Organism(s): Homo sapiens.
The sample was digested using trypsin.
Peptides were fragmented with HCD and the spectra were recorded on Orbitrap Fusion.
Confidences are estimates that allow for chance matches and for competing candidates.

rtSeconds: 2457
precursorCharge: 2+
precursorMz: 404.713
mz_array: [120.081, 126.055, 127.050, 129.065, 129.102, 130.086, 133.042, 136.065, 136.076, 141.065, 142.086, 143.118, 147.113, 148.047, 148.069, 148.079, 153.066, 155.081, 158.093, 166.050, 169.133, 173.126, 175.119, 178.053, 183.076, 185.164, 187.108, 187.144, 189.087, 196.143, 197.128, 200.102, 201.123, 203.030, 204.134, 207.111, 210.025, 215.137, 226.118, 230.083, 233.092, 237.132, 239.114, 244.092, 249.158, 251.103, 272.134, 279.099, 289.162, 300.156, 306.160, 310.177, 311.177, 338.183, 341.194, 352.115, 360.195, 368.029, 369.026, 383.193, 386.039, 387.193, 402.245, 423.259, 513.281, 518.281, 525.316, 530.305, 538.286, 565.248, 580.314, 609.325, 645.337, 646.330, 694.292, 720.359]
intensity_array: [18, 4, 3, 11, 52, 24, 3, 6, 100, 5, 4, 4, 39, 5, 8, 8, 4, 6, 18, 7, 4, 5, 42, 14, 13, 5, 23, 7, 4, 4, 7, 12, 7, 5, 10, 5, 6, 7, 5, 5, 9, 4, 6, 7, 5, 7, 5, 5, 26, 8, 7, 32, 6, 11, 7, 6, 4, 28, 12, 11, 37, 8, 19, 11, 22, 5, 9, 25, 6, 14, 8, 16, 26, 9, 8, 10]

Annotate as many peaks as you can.
y1 +K (147.113); y2 +Y (310.177); y3 +I (423.259); y4 +D (538.286); y5 +A (609.325); b2 +AQ (200.102); y1-H2O (129.102); y1-NH3 (130.086); y6-NH3 (720.359); y6-H2O++ (360.195); b2-NH3 (183.076); ADI internal (300.156); imm Y (136.076)

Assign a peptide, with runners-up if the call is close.
AQADIYK (probable, 95%)

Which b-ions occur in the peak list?
b2.

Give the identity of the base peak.
At m/z 136.076 the ion is imm Y, which denotes the immonium ion of tyrosine.

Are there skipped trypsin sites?
There are none.

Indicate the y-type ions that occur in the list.
y1, y2, y3, y4 and y5.